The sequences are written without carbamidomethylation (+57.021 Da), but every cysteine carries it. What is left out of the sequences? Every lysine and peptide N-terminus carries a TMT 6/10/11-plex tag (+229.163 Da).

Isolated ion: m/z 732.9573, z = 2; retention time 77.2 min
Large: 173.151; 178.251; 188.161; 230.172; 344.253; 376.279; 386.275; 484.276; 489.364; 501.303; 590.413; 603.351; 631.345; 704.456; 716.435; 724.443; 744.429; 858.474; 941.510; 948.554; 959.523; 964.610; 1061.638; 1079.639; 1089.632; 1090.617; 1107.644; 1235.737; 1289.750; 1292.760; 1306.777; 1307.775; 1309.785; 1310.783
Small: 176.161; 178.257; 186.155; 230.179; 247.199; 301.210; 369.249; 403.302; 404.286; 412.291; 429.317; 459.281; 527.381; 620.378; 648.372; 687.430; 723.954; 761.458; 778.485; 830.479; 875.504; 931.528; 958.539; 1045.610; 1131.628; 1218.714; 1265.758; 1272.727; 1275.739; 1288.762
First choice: RDFINTLK (99%)
Calculated mass: 1463.8866 Da
Mass error: +9.2 ppm
Bond coverage: 7 of 7
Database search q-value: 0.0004
Source protein: DUF1156 domain-containing protein (Dhaf_0638, B8FV57)
Position in protein: 670-677
Taxon: Desulfitobacterium hafniense
Measured neutral mass: 1463.900 Da
Residues the ladder does not order: none
Identified fragments:
y1 376.279
y2 489.364
y3 590.413
y4 704.456
y6 964.610
y7 1079.639
b1 386.275
b2 501.303
b3 648.372
b4 761.458
b5 875.504
b7 1089.632
y4-NH3 687.430
y7-H2O 1061.638
b2-NH3 484.276
b3-NH3 631.345
b4-NH3 744.429
b5-NH3 858.474
b6-H2O 958.539
b6-NH3 959.523
a3 620.378
precursor-H2O(2+) 723.954
precursor-NH3(2+) 724.443
cleaved tag 230.172

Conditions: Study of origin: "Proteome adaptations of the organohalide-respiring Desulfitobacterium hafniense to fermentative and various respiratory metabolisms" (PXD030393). Sampled organism(s): Desulfitobacterium hafniense DCB-2. Experimental condition: strain: DCB-2; material: cells; extract: OFF-Gel peptide fraction; fraction: 12. Digestion of the proteins employed trypsin. Recorded with HCD fragmentation (instrument: Orbitrap Fusion Lumos).